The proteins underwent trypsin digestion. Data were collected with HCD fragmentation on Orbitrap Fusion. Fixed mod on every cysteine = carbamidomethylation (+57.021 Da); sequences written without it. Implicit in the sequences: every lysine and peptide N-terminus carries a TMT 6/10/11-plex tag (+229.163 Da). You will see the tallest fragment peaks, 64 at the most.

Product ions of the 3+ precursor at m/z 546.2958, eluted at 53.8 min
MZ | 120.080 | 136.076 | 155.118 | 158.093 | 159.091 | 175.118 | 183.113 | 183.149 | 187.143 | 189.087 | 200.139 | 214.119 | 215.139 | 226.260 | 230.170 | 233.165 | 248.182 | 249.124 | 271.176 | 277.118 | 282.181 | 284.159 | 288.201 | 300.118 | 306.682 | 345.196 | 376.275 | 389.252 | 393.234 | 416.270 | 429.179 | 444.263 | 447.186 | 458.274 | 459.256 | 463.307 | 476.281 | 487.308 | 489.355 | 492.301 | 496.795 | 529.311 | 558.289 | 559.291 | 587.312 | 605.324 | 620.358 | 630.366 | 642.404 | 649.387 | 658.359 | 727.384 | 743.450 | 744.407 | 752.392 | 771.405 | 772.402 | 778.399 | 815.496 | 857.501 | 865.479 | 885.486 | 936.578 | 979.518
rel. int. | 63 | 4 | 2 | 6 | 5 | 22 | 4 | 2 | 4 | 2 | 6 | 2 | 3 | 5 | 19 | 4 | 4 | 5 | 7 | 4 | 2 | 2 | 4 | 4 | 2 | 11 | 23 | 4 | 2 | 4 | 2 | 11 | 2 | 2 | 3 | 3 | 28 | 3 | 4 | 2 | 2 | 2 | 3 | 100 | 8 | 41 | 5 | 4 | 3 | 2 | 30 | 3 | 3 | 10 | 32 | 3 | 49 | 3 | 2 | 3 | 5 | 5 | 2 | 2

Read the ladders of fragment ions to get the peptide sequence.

Given a precursor m/z of 546.2958 and a charge of 3+, the neutral mass equals 1635.866 Da.

y ladder, starting at 19.018 for water plus a proton, read from the C-terminus:
y1 175.118: +156.100 = R
y2 288.201: +113.083 = L/I
y3 389.252: +101.051 = T
y4 476.281: +87.029 = S
y5 605.324: +129.043 = E
y6 752.392: +147.068 = F
y7 865.479: +113.087 = L/I
y8 979.518: +114.039 = N
MH+ minus the last y ion: 657.35 = an unresolved gap

The b series goes from the N-terminus, and its starting value is a proton (1.007):
b1 345.196: +344.189 = D with the terminal +229.16
b2 444.263: +99.067 = V
b3 559.291: +115.028 = D
b4 658.359: +99.068 = V
b5 772.402: +114.043 = N
b6 885.486: +113.084 = L/I

The match is DVDVNLFESTIR (calculated mass 1635.867 Da). The ladders do not distinguish L from I.

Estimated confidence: high, 99%
What each peak is: y1 (175.118), y2 (288.201), y3 (389.252), y4 (476.281), y5 (605.324), y6 (752.392), y7 (865.479), y8 (979.518), b1 (345.196), b2 (444.263), b3 (559.291), b4 (658.359), b5 (772.402), b6 (885.486), y1-NH3 (158.093), y2-NH3 (271.176), y4-H2O (458.274), y4-NH3 (459.256), y5-H2O (587.312), a2 (416.270), a4 (630.366), a5 (744.407), int(TI-CO) (187.143), int(ST) (189.087), int(VN) (214.119), int(TI) (215.139), int(FE-CO) (249.124), int(FE) (277.118), F immonium (120.080), intact tag (230.170)